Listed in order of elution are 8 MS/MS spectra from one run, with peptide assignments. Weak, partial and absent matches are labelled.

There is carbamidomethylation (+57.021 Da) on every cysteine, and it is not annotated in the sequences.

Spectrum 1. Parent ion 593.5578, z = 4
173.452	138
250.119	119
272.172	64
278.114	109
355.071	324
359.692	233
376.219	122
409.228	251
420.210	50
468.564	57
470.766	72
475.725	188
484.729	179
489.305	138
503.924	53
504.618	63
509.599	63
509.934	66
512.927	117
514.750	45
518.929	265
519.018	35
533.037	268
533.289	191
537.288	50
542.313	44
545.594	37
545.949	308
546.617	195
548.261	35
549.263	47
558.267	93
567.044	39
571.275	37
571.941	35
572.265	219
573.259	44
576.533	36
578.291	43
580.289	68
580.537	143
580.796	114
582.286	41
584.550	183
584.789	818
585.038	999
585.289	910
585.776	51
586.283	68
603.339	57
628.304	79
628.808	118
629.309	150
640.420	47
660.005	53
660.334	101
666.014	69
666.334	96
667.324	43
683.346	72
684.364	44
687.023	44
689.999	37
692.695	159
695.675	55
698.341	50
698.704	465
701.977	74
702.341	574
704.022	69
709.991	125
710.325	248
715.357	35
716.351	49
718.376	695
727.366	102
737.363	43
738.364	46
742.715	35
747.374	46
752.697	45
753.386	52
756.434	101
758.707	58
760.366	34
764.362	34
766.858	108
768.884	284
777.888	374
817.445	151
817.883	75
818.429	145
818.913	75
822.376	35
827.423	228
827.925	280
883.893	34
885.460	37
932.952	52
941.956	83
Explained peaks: 376.219 = y3 +QTK, 489.305 = y4 +L, 718.376 = y6 +N[Deamidated]N, 359.692 = y6(2+), 817.445 = y7 +V, 409.228 = y7(2+), 698.704 = y18(3+), 278.114 = b2 +NY, 727.366 = b12(2+), 777.888 = b13(2+) +T, 518.929 = b13(3+), 827.423 = b14(2+) +V, 941.956 = b16(2+) +N[Deamidated]N, 628.304 = b16(3+), 768.884 = b13-H2O(2+), 818.913 = b14-NH3(2+), 932.952 = b16-H2O(2+), 250.119 = a2, 827.925 = b14(2+) isotope
Leading candidate: NYVEELNRHLNATVN[Deamidated]NLQTK (prob. 55%); or NYVEELNRHLNATVNN[Deamidated]LQTK (prob. 25%); or something else (prob. 20%)
Same sequence; the site is what is uncertain.

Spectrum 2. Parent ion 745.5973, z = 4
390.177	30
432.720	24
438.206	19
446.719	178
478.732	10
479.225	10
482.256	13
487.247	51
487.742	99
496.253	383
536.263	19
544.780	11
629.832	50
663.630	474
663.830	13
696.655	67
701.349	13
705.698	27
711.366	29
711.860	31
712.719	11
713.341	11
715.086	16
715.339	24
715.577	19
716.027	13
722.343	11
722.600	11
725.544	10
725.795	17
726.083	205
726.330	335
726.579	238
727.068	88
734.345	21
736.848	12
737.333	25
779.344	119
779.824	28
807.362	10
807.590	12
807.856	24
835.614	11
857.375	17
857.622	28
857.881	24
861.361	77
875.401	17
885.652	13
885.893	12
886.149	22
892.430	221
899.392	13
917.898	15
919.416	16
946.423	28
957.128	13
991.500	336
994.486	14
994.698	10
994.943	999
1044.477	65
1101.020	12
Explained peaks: 779.824 = y15(2+), 861.361 = y16(2+) +Y, 917.898 = y17(2+) +L, 946.423 = y18(2+) +G, 994.943 = y19(2+) +P, 663.630 = y19(3+), 1044.477 = y20(2+) +V, 696.655 = y20(3+), 1101.020 = y21(2+) +I, 734.345 = y21(3+), 536.263 = b5, 779.344 = b7 +DQ, 390.177 = b7(2+), 892.430 = b8 +I, 446.719 = b8(2+), 991.500 = b9 +V, 496.253 = b9(2+), 544.780 = b10(2+) +P, 629.832 = b12(2+) +GL, 711.366 = b13(2+) +Y, 875.401 = b8-NH3, 438.206 = b8-NH3(2+), 487.247 = b9-H2O(2+), 487.742 = b9-NH3(2+)
Leading candidate: HVNGQDQIVPGLYACGEAACAS[Formyl]VHGANR (prob. 30%); or something else (prob. 70%)

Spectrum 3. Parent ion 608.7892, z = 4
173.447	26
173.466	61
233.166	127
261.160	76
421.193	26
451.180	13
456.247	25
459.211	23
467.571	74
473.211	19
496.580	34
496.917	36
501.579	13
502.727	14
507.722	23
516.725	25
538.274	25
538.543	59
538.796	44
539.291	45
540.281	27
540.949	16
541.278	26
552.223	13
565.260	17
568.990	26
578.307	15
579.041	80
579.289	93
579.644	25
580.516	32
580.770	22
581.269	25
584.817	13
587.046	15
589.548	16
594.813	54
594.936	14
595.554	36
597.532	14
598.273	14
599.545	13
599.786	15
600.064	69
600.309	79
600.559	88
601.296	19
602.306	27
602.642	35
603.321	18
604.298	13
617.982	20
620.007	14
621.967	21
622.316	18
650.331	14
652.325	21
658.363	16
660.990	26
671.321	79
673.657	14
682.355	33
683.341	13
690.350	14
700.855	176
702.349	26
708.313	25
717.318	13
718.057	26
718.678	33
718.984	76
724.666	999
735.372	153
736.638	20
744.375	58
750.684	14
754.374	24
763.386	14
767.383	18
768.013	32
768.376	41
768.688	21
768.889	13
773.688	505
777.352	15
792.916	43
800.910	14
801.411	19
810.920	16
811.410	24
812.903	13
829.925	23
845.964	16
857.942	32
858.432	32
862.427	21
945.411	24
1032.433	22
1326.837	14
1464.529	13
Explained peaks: 538.274 = y8(2+), 594.813 = y9(2+) +L, 652.325 = y10(2+) +D, 700.855 = y11(2+) +P, 467.571 = y11(3+), 744.375 = y12(2+) +S, 496.580 = y12(3+), 800.910 = y13(2+) +L, 857.942 = y15(2+) +GG, 617.982 = y16(3+) +H, 671.321 = y17(3+) +C, 724.666 = y18(3+) +C, 773.688 = y19(3+) +F, 580.516 = y19(4+), 261.160 = b2 +IF, 421.193 = b3 +C, 945.411 = b8, 473.211 = b8(2+), 1032.433 = b9 +S, 516.725 = b9(2+), 565.260 = b10(2+) +P, 735.372 = y12-H2O(2+), 507.722 = b9-H2O(2+), 233.166 = a2, 496.917 = y12(3+) isotope, 580.770 = y19(4+) isotope, 801.411 = y13(2+) isotope
Leading candidate: IFCCHGGLSPDLQS[Formyl]MEQIRR (prob. 75%); or something else (prob. 25%)

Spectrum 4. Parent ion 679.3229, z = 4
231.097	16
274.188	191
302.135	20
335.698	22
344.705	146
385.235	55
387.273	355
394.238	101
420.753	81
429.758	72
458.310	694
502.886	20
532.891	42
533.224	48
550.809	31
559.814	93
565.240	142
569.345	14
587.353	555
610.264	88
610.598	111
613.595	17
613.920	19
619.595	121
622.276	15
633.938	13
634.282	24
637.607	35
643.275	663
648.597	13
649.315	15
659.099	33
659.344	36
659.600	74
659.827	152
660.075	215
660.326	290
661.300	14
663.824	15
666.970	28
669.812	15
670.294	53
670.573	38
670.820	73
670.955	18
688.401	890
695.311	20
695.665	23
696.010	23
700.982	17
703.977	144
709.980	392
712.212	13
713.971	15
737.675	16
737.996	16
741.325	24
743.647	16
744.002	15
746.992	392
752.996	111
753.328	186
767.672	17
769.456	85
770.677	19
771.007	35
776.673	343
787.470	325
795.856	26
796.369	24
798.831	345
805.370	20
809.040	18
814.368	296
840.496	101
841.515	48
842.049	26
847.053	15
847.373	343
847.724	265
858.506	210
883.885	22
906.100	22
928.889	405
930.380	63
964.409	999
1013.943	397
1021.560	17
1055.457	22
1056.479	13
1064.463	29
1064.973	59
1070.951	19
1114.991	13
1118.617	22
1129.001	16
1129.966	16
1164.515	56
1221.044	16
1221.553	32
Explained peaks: 274.188 = y2 +VR, 387.273 = y3 +I, 458.310 = y4 +A, 587.353 = y5 +E, 688.401 = y6 +T, 344.705 = y6(2+), 787.470 = y7 +V, 394.238 = y7(2+), 858.506 = y8 +A, 429.758 = y8(2+), 1118.617 = y10 +PY, 559.814 = y10(2+), 661.300 = b11(2+), 798.831 = b13(2+) +CD, 532.891 = b13(3+), 565.240 = b14(3+) +P, 928.889 = b15(2+) +Y, 619.595 = b15(3+), 964.409 = b16(2+) +A, 643.275 = b16(3+), 1013.943 = b17(2+) +V, 1064.463 = b18(2+) +T, 709.980 = b18(3+), 752.996 = b19(3+) +E, 1164.515 = b20(2+) +A, 776.673 = b20(3+), 1221.044 = b21(2+) +I, 814.368 = b21(3+), 569.345 = y5-H2O, 335.698 = y6-H2O(2+), 769.456 = y7-H2O, 385.235 = y7-H2O(2+), 840.496 = y8-H2O, 420.753 = y8-H2O(2+), 550.809 = y10-H2O(2+), 1055.457 = b18-H2O(2+), 231.097 = internal TE, 302.135 = internal TEA, 533.224 = b13(3+) isotope, 753.328 = b19(3+) isotope, 1064.973 = b18(2+) isotope, 1221.553 = b21(2+) isotope
Leading candidate: GYFEDRRPS[Formyl]ANCDPYAVTEAIVR (prob. 75%); or [Formyl]-GYFEDRRPSANCDPYAVTEAIVR (prob. 5%); or something else (prob. 20%)
Same sequence; the site is what is uncertain.

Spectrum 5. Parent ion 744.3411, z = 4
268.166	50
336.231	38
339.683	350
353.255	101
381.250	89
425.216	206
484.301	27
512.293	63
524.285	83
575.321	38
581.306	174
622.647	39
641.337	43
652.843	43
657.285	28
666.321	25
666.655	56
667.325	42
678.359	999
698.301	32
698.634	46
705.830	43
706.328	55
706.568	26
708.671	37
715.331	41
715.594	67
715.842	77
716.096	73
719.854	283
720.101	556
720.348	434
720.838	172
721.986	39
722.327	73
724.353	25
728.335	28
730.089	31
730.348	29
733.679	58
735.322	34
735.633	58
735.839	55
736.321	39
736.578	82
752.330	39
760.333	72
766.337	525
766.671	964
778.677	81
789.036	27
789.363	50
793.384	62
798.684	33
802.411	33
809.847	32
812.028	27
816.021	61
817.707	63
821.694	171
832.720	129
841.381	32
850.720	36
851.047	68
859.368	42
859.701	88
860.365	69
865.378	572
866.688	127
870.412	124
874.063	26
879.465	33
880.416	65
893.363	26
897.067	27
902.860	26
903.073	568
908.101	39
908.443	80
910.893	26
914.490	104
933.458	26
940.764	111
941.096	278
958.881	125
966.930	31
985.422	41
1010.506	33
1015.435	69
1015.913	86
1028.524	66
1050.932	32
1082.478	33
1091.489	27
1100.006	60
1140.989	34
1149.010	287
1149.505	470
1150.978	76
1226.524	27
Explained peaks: 425.216 = y3 +SYR, 524.285 = y4 +V, 581.306 = y5 +G, 678.359 = y6 +P, 339.683 = y6(2+), 793.384 = y7 +D, 880.416 = y8 +S, 698.301 = y17(3+), 778.677 = y19(3+) +LQ, 821.694 = y20(3+) +E, 865.378 = y21(3+) +M, 903.073 = y22(3+) +L, 940.764 = y23(3+) +I, 730.089 = y24(4+) +P, 268.166 = b3 +GPI, 381.250 = b4 +L, 512.293 = b5 +M, 641.337 = b6 +E, 1091.489 = b18(2+), 1149.010 = b19(2+) +D, 766.337 = b19(3+), 798.684 = b20(3+) +P, 817.707 = b21(3+) +G, 850.720 = b22(3+) +V, 933.458 = b16-H3PO4(2+), 1082.478 = b18-H2O(2+), 1100.006 = b19-H3PO4(2+), 353.255 = a4, 484.301 = a5, 719.854 = precursor-H3PO4(4+), 698.634 = y17(3+) isotope, 720.101 = precursor-H3PO4(4+) isotope, 720.348 = precursor-H3PO4(4+) 2nd isotope, 766.671 = b19(3+) isotope, 941.096 = y23(3+) isotope, 1149.505 = b19(2+) isotope
Leading candidate: GPILMELQTYRYHGHS[Phospho]MSDPGVSYR (prob. 30%); or GPILMELQT[Phospho]YRYHGHSMSDPGVSYR (prob. 25%); or GPILMELQTYRY[Phospho]HGHSMSDPGVSYR (prob. 20%); or GPILMELQTY[Phospho]RYHGHSMSDPGVSYR (prob. 20%)
Same sequence; the site is what is uncertain.
From protein: Pyruvate dehydrogenase E1 component subunit alpha, somatic form, mitochondrial (Pdha1, P35486)
Residues: 278-302

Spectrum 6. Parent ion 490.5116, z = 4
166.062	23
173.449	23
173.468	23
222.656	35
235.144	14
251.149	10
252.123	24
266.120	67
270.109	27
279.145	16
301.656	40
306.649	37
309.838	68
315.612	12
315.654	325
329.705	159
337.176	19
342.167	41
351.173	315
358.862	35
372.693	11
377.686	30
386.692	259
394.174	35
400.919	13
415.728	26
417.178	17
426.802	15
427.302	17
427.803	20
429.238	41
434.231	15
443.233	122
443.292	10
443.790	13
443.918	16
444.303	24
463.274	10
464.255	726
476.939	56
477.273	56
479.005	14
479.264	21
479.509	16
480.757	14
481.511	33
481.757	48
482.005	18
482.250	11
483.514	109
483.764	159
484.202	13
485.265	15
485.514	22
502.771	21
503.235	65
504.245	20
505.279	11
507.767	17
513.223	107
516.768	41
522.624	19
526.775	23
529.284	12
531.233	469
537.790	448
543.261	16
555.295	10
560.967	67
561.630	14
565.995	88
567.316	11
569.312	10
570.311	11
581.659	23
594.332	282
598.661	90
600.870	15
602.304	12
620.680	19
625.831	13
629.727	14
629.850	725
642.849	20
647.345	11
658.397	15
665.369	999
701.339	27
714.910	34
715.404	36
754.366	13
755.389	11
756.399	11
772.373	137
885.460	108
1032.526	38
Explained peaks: 444.303 = y3 +RLR, 222.656 = y3(2+), 658.397 = y5 +VD, 329.705 = y5(2+), 415.728 = y7(2+) +GD, 464.255 = y8(2+) +P, 309.838 = y8(3+), 537.790 = y9(2+) +F, 358.862 = y9(3+), 594.332 = y10(2+) +L, 629.850 = y11(2+) +A, 665.369 = y12(2+) +A, 443.918 = y12(3+), 714.910 = y13(2+) +V, 476.939 = y13(3+), 522.624 = y14(3+) +H, 560.967 = y15(3+) +D, 598.661 = y16(3+) +L, 166.062 = b1 +[Formyl]-H, 279.145 = b2 +L, 394.174 = b3 +D, 531.233 = b4 +H, 266.120 = b4(2+), 315.654 = b5(2+) +V, 701.339 = b6 +A, 351.173 = b6(2+), 772.373 = b7 +A, 386.692 = b7(2+), 885.460 = b8 +L, 443.233 = b8(2+), 1032.526 = b9 +F, 516.768 = b9(2+), 756.399 = y6-NH3, 513.223 = b4-H2O, 306.649 = b5-H2O(2+), 342.167 = b6-H2O(2+), 754.366 = b7-H2O, 377.686 = b7-H2O(2+), 434.231 = b8-H2O(2+), 507.767 = b9-H2O(2+), 251.149 = a2, 503.235 = a4, 270.109 = internal PGD, 417.178 = internal FPGD, 484.202 = internal PGDVD, 477.273 = y13(3+) isotope
Leading candidate: [Formyl]-HLDHVAALFPGDVDRLR (prob. 80%); or something else (prob. 20%)

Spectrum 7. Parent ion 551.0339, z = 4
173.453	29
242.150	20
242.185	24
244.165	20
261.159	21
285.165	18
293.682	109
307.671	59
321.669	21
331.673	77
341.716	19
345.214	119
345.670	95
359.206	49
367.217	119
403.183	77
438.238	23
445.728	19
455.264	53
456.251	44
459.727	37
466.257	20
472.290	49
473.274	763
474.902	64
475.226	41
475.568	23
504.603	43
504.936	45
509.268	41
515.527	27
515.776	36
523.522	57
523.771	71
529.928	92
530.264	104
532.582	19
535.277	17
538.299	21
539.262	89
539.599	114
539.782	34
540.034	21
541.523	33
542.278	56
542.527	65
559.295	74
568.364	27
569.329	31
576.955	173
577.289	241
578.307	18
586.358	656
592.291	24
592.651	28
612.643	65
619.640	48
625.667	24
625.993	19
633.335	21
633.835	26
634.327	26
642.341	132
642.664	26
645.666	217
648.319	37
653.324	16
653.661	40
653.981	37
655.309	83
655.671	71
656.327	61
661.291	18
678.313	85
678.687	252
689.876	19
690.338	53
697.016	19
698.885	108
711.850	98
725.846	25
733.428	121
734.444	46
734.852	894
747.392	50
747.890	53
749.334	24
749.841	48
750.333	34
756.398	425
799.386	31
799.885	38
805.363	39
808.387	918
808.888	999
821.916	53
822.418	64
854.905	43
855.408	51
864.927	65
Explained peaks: 244.165 = y2 +PK, 345.214 = y3 +T, 473.274 = y4 +Q, 586.358 = y5 +L, 293.682 = y5(2+), 733.428 = y6 +F, 367.217 = y6(2+), 578.307 = y10(2+), 642.341 = y11(2+) +Q, 698.885 = y12(2+) +L, 466.257 = y12(3+), 756.398 = y13(2+) +D, 504.603 = y13(3+), 821.916 = y14(2+) +M, 653.981 = y17(3+) +GEM, 242.185 = b2 +LK, 559.295 = b5 +GEM, 690.338 = b6 +M, 345.670 = b6(2+), 805.363 = b7 +D, 403.183 = b7(2+), 459.727 = b8(2+) +L, 592.291 = b10(2+) +QH, 678.313 = b12(2+) +GS[Formyl], 734.852 = b13(2+) +L, 808.387 = b14(2+) +F, 539.262 = b14(3+), 864.927 = b15(2+) +L, 576.955 = b15(3+), 619.640 = b16(3+) +Q, 653.324 = b17(3+) +T, 455.264 = y4-H2O, 456.251 = y4-NH3, 569.329 = y5-NH3, 285.165 = y5-NH3(2+), 633.335 = y11-H2O(2+), 633.835 = y11-NH3(2+), 689.876 = y12-H2O(2+), 747.392 = y13-H2O(2+), 747.890 = y13-NH3(2+), 725.846 = b13-H2O(2+), 799.386 = b14-H2O(2+), 242.150 = internal LQ, 261.159 = internal LF, 504.936 = y13(3+) isotope, 539.599 = b14(3+) isotope, 577.289 = b15(3+) isotope, 799.885 = b14-H2O(2+) isotope, 808.888 = b14(2+) isotope, 822.418 = y14(2+) isotope
Leading candidate: LKGEMMDLQHGS[Formyl]LFLQTPK (prob. 85%); or something else (prob. 15%)
Precursor mass error: +2.0 ppm
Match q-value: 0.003
From protein: L-lactate dehydrogenase B chain (Ldhb, P16125)
Residues: 59-77

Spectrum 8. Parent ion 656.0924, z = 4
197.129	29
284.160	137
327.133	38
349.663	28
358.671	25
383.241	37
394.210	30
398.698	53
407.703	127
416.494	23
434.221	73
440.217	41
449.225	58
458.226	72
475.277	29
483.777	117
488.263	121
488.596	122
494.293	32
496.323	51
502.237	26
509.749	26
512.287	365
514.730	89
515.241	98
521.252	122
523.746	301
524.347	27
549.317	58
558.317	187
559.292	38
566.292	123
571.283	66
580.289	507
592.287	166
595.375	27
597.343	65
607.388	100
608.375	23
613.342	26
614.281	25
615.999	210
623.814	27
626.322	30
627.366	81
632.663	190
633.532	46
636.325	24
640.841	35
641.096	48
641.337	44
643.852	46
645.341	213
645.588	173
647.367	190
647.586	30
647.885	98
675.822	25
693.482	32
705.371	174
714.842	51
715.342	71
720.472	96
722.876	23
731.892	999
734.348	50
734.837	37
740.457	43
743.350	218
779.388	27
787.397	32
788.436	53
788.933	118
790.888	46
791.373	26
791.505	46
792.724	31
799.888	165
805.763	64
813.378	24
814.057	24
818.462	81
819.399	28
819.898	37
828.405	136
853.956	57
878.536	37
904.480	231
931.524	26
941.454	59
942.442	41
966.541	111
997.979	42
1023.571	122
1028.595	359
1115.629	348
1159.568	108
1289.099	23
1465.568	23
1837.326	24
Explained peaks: no ion series assigned
Leading candidate: unknown

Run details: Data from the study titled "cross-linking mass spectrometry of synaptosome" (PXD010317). Organism of origin: Mus musculus. Recorded for this sample: run type: fraction series; strain: C57BL/6; material: cerebellum; extract: synaptosome fraction; treatment: DSSO cross-linking; fraction: SCX fraction 19. Digestion enzyme: trypsin. Setup: LTQ Orbitrap Elite, CID.